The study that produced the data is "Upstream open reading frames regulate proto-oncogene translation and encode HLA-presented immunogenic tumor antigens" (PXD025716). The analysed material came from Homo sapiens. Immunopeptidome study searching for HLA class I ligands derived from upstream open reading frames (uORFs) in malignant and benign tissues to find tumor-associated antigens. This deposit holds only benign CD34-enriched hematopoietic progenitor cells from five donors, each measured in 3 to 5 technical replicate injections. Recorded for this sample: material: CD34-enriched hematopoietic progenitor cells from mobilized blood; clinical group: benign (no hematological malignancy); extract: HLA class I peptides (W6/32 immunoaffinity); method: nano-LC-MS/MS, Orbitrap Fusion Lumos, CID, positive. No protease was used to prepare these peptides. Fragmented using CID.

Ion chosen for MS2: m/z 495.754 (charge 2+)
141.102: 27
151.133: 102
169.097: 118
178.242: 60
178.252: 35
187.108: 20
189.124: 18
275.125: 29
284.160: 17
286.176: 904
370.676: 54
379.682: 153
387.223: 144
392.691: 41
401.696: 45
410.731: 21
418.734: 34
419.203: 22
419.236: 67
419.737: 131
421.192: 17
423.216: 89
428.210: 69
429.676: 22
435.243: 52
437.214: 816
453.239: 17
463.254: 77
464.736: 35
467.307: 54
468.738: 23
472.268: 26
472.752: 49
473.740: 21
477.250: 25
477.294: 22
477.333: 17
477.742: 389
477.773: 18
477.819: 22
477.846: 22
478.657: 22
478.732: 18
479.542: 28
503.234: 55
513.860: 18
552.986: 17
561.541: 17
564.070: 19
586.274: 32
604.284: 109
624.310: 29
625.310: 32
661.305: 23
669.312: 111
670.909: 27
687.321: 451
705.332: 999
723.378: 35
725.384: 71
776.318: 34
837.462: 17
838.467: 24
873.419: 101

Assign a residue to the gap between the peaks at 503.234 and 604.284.
The observed gap, 101.050, agrees with the residue mass of threonine (T), 101.048.

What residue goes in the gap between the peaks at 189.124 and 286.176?
Difference 97.052, in line with proline (P) (residue mass 97.053).

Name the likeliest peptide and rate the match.
1. HHDLTTPAV, probability 99%

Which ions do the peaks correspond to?
141.102: internal PA-CO; 169.097: internal PA; 189.124: y2+; 275.125: b2+; 286.176: y3+; 387.223: y4+; 392.691: b7-H2O++; 401.696: b7++; 428.210: b8-H2O++; 437.214: b8++; 503.234: b4+; 586.274: b5-H2O+; 604.284: b5+; 687.321: b6-H2O+; 705.332: b6+; 873.419: b8+